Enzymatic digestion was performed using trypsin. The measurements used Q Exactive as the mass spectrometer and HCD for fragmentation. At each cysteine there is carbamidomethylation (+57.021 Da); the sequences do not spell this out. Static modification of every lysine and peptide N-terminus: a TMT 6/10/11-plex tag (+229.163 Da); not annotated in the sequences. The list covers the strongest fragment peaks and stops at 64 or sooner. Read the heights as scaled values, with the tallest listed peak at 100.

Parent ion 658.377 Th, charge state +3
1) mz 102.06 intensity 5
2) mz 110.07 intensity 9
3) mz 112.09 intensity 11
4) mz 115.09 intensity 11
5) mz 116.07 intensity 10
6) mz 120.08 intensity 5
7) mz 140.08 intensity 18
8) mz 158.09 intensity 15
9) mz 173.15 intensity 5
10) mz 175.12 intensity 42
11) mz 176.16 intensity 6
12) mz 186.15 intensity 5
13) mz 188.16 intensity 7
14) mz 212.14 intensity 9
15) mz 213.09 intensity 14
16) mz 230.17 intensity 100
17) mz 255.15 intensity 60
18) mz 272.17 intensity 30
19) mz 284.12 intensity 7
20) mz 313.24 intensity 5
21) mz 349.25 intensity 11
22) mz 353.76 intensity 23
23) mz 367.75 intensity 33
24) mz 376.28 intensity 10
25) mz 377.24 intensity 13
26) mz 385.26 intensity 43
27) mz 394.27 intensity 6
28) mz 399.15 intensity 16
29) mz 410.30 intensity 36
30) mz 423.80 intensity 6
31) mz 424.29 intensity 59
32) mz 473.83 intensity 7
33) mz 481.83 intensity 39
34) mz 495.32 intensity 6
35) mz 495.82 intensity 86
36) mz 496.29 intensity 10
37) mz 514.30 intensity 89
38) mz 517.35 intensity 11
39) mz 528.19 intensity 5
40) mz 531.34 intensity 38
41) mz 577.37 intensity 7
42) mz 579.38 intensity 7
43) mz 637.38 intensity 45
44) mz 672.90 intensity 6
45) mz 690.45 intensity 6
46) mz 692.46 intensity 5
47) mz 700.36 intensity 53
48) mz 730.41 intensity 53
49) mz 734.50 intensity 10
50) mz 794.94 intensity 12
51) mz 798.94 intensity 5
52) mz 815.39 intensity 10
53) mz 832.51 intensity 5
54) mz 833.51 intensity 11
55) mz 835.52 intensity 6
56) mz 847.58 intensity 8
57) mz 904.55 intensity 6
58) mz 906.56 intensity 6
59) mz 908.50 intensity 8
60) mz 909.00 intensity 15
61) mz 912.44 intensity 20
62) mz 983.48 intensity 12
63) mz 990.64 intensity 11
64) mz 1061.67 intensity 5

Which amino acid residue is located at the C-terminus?
Arginine, symbol R.

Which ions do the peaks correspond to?
- y1 +R, 175.12
- y2 +P, 272.17
- y3 +L, 385.26
- y4 +E, 514.30
- y6 +AD, 700.36
- y7 +D, 815.39
- y8 +P, 912.44
- y9 +A, 983.48
- y12^2 +KLE(+14.02), 798.94
- b1 +F, 377.24
- b2 +K, 734.50
- b2^2, 367.75
- b3 +L, 847.58
- b3^2, 424.29
- b4 +E(+14.02), 990.64
- b4^2, 495.82
- b5 +A, 1061.67
- b5^2, 531.34
- b7^2 +PD, 637.38
- b8^2 +A, 672.90
- b9^2 +D, 730.41
- b10^2 +E, 794.94
- y1-17, 158.09
- y2-17, 255.15
- y4-18, 496.29
- a1, 349.25
- int. PD, 213.09
- int. APD, 284.12
- int. PDAD, 399.15
- int. PDADE, 528.19
- Imm-E, 102.06
- Imm-R-17, 112.09
- Imm-F, 120.08
- tag ion, 230.17

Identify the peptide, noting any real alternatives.
FKLE(+14.02)APDADELPR
Probability correct: 0.90

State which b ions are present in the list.
b1, b2, b3, b4, b5, b7, b8, b9 and b10.